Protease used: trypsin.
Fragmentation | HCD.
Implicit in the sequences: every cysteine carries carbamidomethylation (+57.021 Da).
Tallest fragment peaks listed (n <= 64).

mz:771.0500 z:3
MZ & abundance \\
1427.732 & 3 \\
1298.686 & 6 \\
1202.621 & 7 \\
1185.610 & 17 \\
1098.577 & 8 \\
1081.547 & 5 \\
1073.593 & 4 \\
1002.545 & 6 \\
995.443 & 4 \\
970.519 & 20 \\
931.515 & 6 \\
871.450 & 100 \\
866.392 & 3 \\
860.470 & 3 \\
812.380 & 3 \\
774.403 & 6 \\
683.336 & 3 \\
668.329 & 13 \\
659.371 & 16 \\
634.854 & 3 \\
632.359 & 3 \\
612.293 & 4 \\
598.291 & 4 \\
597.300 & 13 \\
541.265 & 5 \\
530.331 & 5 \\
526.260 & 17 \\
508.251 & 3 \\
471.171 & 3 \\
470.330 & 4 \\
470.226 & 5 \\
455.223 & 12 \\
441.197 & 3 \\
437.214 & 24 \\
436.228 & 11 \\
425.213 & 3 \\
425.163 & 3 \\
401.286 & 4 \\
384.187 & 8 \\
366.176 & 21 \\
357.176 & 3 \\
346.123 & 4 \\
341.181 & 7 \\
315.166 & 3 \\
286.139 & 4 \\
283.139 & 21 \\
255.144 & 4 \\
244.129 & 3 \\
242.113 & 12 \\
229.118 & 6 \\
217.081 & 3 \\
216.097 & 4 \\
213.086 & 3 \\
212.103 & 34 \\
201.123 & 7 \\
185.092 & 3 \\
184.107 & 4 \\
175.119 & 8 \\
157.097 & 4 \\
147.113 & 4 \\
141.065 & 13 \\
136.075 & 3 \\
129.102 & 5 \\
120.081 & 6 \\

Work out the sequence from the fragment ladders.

Precursor neutral mass is 2310.128 Da (m/z 771.0500, charge state 3+).

y-ion series, C-terminus onward, starting at 19.018 (water plus a proton):
y1 175.119: +156.101 = R
y3 401.286: +226.167 = possibly L/I + L/I
y4 530.331: +129.045 = E
y5 659.371: +129.040 = E
y6 774.403: +115.032 = D
y7 871.450: +97.047 = P
y8 970.519: +99.069 = V
y9 1098.577: +128.058 = Q
y10 1185.610: +87.033 = S
y11 1298.686: +113.076 = L/I
y12 1427.732: +129.046 = E
From the end of the y ladder to the whole peptide (MH+): 883.40 = an unresolved gap

Series: b; read from: N-terminus; start: a proton (1.007):
b1 141.065: +140.058 = P with the terminal +43.01
b2 212.103: +71.038 = A
b3 283.139: +71.036 = A
b4 384.187: +101.048 = T
b5 455.223: +71.036 = A
b6 526.260: +71.037 = A
b7 597.300: +71.040 = A
b8 668.329: +71.029 = A

b 668.329 plus y 1427.732 differs from the neutral mass plus two protons by 216.08 = possibly D + T, or E + S (order not shown)

Putting the steps together: (carb)-PAATAAAA<216.08>ELSQVPDEE<226.167>R. This is not a full sequence. I and L are not distinguished.

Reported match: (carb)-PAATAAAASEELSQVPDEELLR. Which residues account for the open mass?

216.08 = SE (calculated 216.075)
226.167 = LL (calculated 226.168)
Whole peptide: calculated 2310.134 Da, measured 2310.128.

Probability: 0.99
Fragment assignments: 871.45 -> y7; 212.10 -> b2; 437.21 -> b5-H2O; 366.18 -> b4-H2O; 283.14 -> b3; 970.52 -> y8; 526.26 -> b6; 1185.61 -> y10; 659.37 -> y5; 141.07 -> b1; 597.30 -> b7; 668.33 -> b8; 455.22 -> b5; 436.23 -> y7^2; 1098.58 -> y9; 384.19 -> b4; 175.12 -> y1; 201.12 -> internal-LS; 774.40 -> y6; 1298.69 -> y11; 530.33 -> y4; 1081.55 -> y9-NH3; 401.29 -> y3; 346.12 -> internal-SEE; 184.11 -> a2; 995.44 -> b11-H2O; 216.10 -> internal-SQ; 255.14 -> a3; 441.20 -> internal-VPDE; 213.09 -> internal-PD; 217.08 -> internal-SE; 866.39 -> b10-H2O; 315.17 -> internal-SQV; 471.17 -> internal-PDEE; 1427.73 -> y12; 185.09 -> internal-PD-CO; 244.13 -> internal-AAT; 508.25 -> b6-H2O